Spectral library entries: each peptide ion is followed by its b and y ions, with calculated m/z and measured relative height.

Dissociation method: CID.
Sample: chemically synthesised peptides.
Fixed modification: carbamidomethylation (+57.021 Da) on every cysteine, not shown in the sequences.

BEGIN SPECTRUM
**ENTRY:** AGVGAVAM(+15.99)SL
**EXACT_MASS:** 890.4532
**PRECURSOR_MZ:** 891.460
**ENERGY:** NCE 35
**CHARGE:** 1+
Ion m/z,relative abundance %,label
285.156,1,b4
356.193,12,b5
366.169,6,y3
437.206,34,y4
455.261,48,b6
526.298,41,b7
536.275,26,y5
607.312,11,y6
664.333,44,y7
673.334,100,b8
760.366,75,b9
763.402,30,y8
820.423,9,y9
END SPECTRUM

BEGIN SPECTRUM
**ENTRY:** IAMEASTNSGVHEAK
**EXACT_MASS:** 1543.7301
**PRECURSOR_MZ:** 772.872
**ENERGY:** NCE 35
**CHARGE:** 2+
Ion m/z,relative abundance %,label
218.150,2,y2
316.169,5,b3
347.193,8,y3
364.190,2,y7++
445.212,8,b4
471.736,4,y9++
484.251,44,y4
515.252,3,y10++
516.249,10,b5
550.770,6,y11++
583.320,8,y5
599.780,2,b12++
603.281,3,b6
615.291,19,y12++
640.341,23,y6
664.301,6,b13++
680.812,88,y13++
699.820,5,b14++
704.328,2,b7
716.330,44,y14++
727.373,32,y7
818.371,5,b8
841.416,39,y8
905.403,5,b9
942.464,49,y9
962.425,3,b10
1029.496,100,y10
1061.493,12,b11
1100.533,66,y11
1198.552,22,b12
1229.576,19,y12
1327.595,28,b13
1360.616,8,y13
1398.632,12,b14
END SPECTRUM

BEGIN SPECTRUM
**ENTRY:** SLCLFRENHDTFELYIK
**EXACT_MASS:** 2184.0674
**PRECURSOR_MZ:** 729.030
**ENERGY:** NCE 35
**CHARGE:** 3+
Ion m/z,relative abundance %,label
260.197,4,y2
361.154,5,b3
423.260,4,y3
457.255,1,y7++
474.238,1,b4
510.750,1,b8++
514.769,1,y8++
536.344,15,y4
579.280,17,b9++
583.298,13,y9++
621.307,3,b5
636.793,42,b10++
640.320,15,y10++
665.387,12,y5
687.317,14,b11++
704.841,5,y11++
760.851,4,b12++
777.408,4,b6
782.891,14,y12++
812.455,12,y6
825.372,42,b13++
856.426,19,y13++
881.914,49,b14++
906.450,13,b7
912.968,27,y14++
913.503,51,y7
963.446,58,b15++
992.983,100,y15++
1020.493,38,b8
1028.530,29,y8
1157.552,1,b9
1165.589,2,y9
1272.579,1,b10
END SPECTRUM

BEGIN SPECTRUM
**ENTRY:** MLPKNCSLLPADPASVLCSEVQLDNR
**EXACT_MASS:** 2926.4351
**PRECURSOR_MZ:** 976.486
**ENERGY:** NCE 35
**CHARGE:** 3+
Ion m/z,relative abundance %,label
289.162,4,y2
404.189,6,y3
517.273,7,y4
529.280,2,b9++
613.325,2,b11++
617.298,2,y10++
645.331,16,y5
670.839,2,b12++
744.353,13,b6
745.867,4,y13++
754.884,2,b14++
794.393,22,y14++
798.400,4,b15++
831.385,2,b7
847.934,7,b16++
851.907,6,y15++
873.442,10,y7
887.425,1,y16++
904.476,12,b17++
935.952,100,y17++
944.469,14,b8
960.474,17,y8
992.494,5,y18++
1028.007,3,b19++
1049.036,2,y19++
1057.553,42,b9
1092.529,10,b20++
1120.505,22,y9
1142.063,4,b21++
1206.092,9,b22++
1225.643,6,b11
1229.589,2,y22++
1233.589,18,y10
1262.634,8,b23++
1320.147,9,b24++
1332.658,4,y11
1340.670,12,b12
1342.163,12,y24++
1377.169,3,b25++
1419.690,3,y12
1490.727,1,y13
1508.760,2,b14
1587.780,3,y14
1702.807,1,y15
1870.896,2,y17
END SPECTRUM

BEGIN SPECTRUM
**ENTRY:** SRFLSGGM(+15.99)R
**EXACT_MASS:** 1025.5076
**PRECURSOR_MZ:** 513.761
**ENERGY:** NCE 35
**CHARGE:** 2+
Ion m/z,relative abundance %,label
175.119,13,y1
244.140,18,b2
262.118,1,y5++
379.176,2,y3
391.209,3,b3
392.195,5,y7++
426.705,2,b8++
436.197,11,y4
470.245,2,y8++
504.293,100,b4
523.229,19,y5
591.325,9,b5
636.313,12,y6
648.346,5,b6
705.368,10,b7
783.382,46,y7
852.403,22,b8
END SPECTRUM

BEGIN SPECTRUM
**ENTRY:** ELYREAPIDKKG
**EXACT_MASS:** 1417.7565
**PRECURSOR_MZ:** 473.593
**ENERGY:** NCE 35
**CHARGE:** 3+
Ion m/z,relative abundance %,label
166.618,9,y3++
204.134,7,y2
243.134,2,b2
280.674,4,y5++
329.200,88,y6++
332.229,16,y3
364.719,66,y7++
381.693,12,b6++
406.197,2,b3
429.240,4,y8++
430.219,21,b7++
447.256,23,y4
507.291,5,y9++
544.275,20,b9++
560.340,23,y5
562.298,4,b4
588.822,25,y10++
608.322,4,b10++
645.364,5,y11++
657.393,100,y6
691.341,11,b5
762.378,23,b6
END SPECTRUM

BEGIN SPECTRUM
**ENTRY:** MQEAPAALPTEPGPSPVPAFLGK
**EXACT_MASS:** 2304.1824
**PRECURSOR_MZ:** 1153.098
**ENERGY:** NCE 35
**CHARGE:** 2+
Ion m/z,relative abundance %,label
389.149,1,b3
460.186,3,b4
464.287,2,y4
535.324,3,y5
628.276,2,b6
632.377,16,y6
699.313,8,b7
731.445,2,y7
747.404,1,y15++
812.397,33,b8
828.498,4,y8
923.509,37,y19++
959.028,4,y20++
1010.498,2,b10
1012.583,3,y10
1023.549,5,y21++
1069.604,2,y11
1087.578,1,y22++
1139.540,22,b11
1166.657,46,y12
1295.699,4,y13
1396.747,2,y14
1477.699,2,b15
1493.800,100,y15
1606.884,18,y16
1673.820,12,b17
1677.921,5,y17
1748.958,1,y18
1841.910,2,b19
1846.011,5,y19
1988.979,2,b20
END SPECTRUM

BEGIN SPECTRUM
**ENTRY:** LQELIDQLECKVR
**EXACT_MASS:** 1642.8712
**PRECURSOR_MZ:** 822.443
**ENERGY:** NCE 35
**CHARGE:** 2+
Ion m/z,relative abundance %,label
242.150,5,b2
274.187,4,y2
371.193,21,b3
402.282,4,y3
466.753,4,y7++
484.277,16,b4
524.266,4,y8++
562.313,32,y4
580.808,4,y9++
597.361,6,b5
637.350,21,y10++
691.356,30,y5
701.872,36,y11++
712.388,13,b6
765.901,11,y12++
804.440,43,y6
840.446,4,b7
932.498,70,y7
953.530,4,b8
1047.525,100,y8
1082.573,4,b9
1160.609,47,y9
1242.604,1,b10
1273.693,18,y10
1370.698,2,b11
1402.736,20,y11
1469.767,9,b12
END SPECTRUM